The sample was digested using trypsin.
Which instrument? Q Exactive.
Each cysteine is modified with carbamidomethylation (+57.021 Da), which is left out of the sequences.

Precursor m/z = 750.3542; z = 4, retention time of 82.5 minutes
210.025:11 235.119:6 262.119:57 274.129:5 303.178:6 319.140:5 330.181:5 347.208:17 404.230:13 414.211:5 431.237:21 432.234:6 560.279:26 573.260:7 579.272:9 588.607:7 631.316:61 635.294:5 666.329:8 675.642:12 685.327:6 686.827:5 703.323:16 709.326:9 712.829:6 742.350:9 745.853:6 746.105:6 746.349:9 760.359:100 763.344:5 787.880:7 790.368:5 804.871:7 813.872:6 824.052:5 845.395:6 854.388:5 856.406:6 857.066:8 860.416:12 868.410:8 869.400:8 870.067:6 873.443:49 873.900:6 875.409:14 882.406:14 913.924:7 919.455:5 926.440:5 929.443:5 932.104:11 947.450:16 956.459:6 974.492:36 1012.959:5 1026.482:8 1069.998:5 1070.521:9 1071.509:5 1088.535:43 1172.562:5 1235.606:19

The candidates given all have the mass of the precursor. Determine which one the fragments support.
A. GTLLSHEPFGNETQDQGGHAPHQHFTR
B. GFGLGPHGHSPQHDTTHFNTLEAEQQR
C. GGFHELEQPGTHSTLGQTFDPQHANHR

B
Matched ions (b and y): 3 for A, 30 for B and 4 for C.

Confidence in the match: 0.99
Matched peaks: 303.18 y(2) +QR, 431.24 y(3) +Q, 560.28 y(4) +E, 631.32 y(5) +A, 760.36 y(6) +E, 873.44 y(7) +L, 974.49 y(8) +T, 1088.54 y(9) +N, 1235.61 y(10) +F, 787.88 y(13)(2+) +TTH, 845.40 y(14)(2+) +D, 913.92 y(15)(2+) +H, 1026.48 y(17)(2+) +PQ, 1070.00 y(18)(2+) +S, 824.05 y(21)(3+) +HGH, 856.41 y(22)(3+) +P, 875.41 y(23)(3+) +G, 932.10 y(25)(3+) +GL, 262.12 b(3) +GFG, 860.42 b(9), 947.45 b(10) +S, 1172.56 b(12) +PQ, 712.83 b(14)(2+) +HD, 763.34 b(15)(2+) +T, 813.87 b(16)(2+) +T, 882.41 b(17)(2+) +H, 588.61 b(17)(3+), 1012.96 b(19)(2+) +FN, 675.64 b(19)(3+), 709.33 b(20)(3+) +T, 742.35 y(6)-H2O, 1070.52 y(9)-H2O, 1071.51 y(9)-NH3, 414.21 b(5)-H2O, 929.44 b(10)-H2O, 804.87 b(16)-H2O(2+), 873.90 b(17)-NH3(2+), 919.46 a(10), 745.85 p-H2O(4+), 746.11 p-NH3(4+), 235.12 internal-PH